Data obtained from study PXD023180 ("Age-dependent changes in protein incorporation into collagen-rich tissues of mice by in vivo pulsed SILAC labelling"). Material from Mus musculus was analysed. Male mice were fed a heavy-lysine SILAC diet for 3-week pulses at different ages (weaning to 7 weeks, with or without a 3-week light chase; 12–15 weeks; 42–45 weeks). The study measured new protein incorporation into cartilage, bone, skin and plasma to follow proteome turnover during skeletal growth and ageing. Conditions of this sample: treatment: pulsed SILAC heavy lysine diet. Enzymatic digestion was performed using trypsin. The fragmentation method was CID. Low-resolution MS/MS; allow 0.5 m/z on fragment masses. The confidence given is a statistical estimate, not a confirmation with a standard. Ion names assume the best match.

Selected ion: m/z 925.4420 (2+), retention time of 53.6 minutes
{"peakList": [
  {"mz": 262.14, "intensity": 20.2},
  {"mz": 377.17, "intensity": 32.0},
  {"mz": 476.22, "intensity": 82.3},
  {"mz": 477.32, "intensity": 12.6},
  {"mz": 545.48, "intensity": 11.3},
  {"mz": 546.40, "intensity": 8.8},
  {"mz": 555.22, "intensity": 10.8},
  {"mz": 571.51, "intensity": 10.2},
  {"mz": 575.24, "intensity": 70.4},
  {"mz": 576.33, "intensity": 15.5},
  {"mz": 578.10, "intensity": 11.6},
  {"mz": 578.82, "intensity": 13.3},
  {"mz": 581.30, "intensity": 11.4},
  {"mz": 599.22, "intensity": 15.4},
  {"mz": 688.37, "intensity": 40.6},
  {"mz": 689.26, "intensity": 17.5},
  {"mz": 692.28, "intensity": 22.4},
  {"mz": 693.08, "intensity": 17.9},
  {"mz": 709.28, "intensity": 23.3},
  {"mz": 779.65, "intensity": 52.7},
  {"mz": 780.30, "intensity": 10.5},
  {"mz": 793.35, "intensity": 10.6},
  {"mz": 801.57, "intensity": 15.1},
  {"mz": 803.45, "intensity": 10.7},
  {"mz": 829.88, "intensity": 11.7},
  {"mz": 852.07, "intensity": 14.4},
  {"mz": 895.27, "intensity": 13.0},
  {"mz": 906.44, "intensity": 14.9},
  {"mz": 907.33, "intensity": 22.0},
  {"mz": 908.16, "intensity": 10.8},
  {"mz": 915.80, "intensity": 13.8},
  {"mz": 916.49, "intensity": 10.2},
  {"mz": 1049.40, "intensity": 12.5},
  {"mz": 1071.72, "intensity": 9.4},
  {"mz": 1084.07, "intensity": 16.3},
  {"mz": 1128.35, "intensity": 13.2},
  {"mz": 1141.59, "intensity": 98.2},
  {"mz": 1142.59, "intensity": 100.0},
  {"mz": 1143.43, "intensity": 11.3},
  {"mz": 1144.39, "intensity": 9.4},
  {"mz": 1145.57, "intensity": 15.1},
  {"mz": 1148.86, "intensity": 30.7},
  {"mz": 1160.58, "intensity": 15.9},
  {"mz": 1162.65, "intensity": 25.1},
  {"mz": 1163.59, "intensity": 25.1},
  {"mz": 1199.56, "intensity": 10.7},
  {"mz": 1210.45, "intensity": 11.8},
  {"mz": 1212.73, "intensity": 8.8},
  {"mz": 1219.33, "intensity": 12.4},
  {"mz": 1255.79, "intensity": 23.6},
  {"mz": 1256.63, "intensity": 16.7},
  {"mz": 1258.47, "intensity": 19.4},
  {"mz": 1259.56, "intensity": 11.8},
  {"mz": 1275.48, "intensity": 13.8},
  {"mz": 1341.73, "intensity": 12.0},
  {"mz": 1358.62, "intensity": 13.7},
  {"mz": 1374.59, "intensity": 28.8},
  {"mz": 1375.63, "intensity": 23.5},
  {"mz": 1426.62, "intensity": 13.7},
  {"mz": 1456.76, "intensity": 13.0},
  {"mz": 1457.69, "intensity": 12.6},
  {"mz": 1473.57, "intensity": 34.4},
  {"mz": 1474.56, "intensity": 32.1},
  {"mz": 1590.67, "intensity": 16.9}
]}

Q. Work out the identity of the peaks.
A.
  262.14 y2
  377.17 y3
  476.22 y4
  477.32 y4 M+1
  571.51 y10(2+)
  575.24 y5
  576.33 y5 M+1
  578.10 b5-NH3
  688.37 y6
  689.26 y6 M+1
  692.28 b6-NH3
  709.28 b6
  779.65 y14(2+)
  801.57 y7
  907.33 a8
  916.49 prec-H2O(2+)
  1049.40 b9
  1141.59 y10
  1258.47 b11-NH3
  1259.56 b11-NH3 M+1
  1275.48 b11
  1374.59 b12
  1375.63 b12 M+1
  1426.62 y13
  1473.57 b13
  1474.56 b13 M+1

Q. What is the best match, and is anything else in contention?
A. YEMGNNPENLLVVDSR
Estimated confidence: 0.99

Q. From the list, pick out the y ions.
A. y2, y3, y4, y5, y6, y7, y10, y13 and y14.

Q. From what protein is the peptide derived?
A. Desmoglein-1-alpha (Dsg1a, Q61495), residues 423 to 438 (other genes whose proteins hold it: 1).

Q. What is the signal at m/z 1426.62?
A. The peak at m/z 1426.62 comes from y13, that is, the last 13 residues (GNNPENLLVVDSR), charge 1+.